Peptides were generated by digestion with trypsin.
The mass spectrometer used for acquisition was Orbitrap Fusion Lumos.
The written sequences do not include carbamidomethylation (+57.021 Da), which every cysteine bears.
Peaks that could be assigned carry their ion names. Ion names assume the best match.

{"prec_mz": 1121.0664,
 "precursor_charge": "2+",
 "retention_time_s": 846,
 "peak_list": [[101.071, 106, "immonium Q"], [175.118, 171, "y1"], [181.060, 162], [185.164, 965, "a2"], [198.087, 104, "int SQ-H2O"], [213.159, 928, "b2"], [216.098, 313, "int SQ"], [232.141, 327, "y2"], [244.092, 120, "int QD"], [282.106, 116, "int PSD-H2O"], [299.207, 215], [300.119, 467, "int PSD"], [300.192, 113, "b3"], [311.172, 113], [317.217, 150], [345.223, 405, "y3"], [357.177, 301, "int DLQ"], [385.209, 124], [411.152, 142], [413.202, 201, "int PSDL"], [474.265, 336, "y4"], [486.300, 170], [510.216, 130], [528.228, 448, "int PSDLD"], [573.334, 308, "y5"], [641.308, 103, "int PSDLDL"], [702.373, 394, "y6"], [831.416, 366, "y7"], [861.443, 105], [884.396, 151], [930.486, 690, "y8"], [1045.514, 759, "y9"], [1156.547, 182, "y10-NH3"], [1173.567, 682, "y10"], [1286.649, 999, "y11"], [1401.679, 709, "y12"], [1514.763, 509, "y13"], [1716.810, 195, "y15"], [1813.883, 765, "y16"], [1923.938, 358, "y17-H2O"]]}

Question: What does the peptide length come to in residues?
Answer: It contains 20 residues.

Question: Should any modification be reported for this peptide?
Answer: None.

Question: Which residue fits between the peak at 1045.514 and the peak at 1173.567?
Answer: Gap 128.053: glutamine (Q), residue mass 128.059.

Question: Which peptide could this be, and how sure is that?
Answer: VLSQPSDLDLQDVEEVEIGR (prob. 99%)

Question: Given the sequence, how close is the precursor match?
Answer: +0.5 ppm, based on a calculated m/z of 1121.0659.

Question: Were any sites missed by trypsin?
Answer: No site was missed.

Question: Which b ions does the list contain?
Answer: b2 and b3.